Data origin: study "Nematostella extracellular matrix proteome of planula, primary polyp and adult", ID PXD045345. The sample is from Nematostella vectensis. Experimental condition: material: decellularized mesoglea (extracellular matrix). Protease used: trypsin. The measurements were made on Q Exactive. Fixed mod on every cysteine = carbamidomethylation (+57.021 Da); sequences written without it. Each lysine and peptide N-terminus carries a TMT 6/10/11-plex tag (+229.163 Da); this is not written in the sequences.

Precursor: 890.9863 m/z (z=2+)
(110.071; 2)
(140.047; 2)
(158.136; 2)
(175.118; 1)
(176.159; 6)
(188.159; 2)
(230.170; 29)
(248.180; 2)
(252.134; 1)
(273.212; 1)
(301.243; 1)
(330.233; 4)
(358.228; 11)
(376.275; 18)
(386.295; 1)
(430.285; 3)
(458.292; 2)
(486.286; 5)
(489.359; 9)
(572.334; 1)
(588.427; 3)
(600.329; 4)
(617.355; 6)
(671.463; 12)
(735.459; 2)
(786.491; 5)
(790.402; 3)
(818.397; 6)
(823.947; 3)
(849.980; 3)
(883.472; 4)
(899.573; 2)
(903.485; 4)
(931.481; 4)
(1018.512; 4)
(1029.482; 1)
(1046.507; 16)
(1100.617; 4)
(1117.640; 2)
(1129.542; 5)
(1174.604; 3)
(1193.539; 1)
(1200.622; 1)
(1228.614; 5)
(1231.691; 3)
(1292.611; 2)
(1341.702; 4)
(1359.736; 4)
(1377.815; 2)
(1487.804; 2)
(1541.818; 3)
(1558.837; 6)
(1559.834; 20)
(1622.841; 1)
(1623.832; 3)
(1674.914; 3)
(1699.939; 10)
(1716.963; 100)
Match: QQNW[+31.9898]IDM[+15.9949]VLK
Probability correct: 90%
PTMs: dioxidation on W4 and oxidation on M7 | Theoretical neutral mass: 1779.9595 Da | Mass error: -0.8 ppm | Explained intensity: 46% | Backbone bonds with an ion: 9 of 9 | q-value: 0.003 | Protein match: Phospholipase A2 (NEMVEDRAFT_v1g199410, A7RMR9) | Species: Nematostella vectensis | Stretches of unproven order: none
Annotation: 376.28 y1 +K; 489.36 y2 +L; 588.43 y3 +V; 735.46 y4 +M[+15.9949]; 358.23 b1 +Q; 486.29 b2 +Q; 600.33 b3 +N; 818.40 b4 +W[+31.9898]; 931.48 b5 +I; 1046.51 b6 +D; 1193.54 b7 +M[+15.9949]; 1292.61 b8 +V; 671.46 y4-64; 786.49 y5-64; 899.57 y6-64; 1117.64 y7-64; 1231.69 y8-64; 1359.74 y9-64; 1029.48 b6-17; 1129.54 b7-64; 1228.61 b8-64; 1341.70 b9-64; 330.23 a1; 458.29 a2; 572.33 a3; 790.40 a4; 903.49 a5; 1018.51 a6; 230.17 cleaved tag